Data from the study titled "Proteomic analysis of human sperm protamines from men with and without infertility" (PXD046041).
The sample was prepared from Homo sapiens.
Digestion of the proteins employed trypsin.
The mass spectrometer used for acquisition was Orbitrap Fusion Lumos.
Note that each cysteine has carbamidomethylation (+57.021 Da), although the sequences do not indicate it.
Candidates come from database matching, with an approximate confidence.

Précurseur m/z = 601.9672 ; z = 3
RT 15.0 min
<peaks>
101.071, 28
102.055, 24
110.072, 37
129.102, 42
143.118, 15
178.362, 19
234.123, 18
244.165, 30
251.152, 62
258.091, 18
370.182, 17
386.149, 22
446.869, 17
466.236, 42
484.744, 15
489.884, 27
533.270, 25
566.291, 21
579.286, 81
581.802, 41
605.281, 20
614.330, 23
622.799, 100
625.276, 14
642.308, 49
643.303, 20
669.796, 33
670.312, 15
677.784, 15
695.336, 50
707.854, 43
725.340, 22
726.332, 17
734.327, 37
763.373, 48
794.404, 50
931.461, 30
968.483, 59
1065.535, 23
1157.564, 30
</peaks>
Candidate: KQPCQPPPQEPCIPK 0.90
Modified residues: only the fixed ones
Chemical formula: C78H126N22O23S2
Monoisotopic mass: 1802.8808 Da
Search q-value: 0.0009
Observed mass: 1802.880 Da
Cleavage: one end was not made by the enzyme
Order not fixed by the main ion series: K1-Q5, P8-E10, P11-I13, P14-K15
Fragment matches: 101.071 [immonium Q], 102.055 [immonium E], 129.102 [y1-H2O], 244.165 [y2], 370.182 [b6++], 386.149 [int(QPC)], 484.744 [y8++], 533.270 [y9++], 581.802 [y10++], 614.330 [y5], 625.276 [b5-NH3], 642.308 [b5], 968.483 [y8], 1065.535 [y9]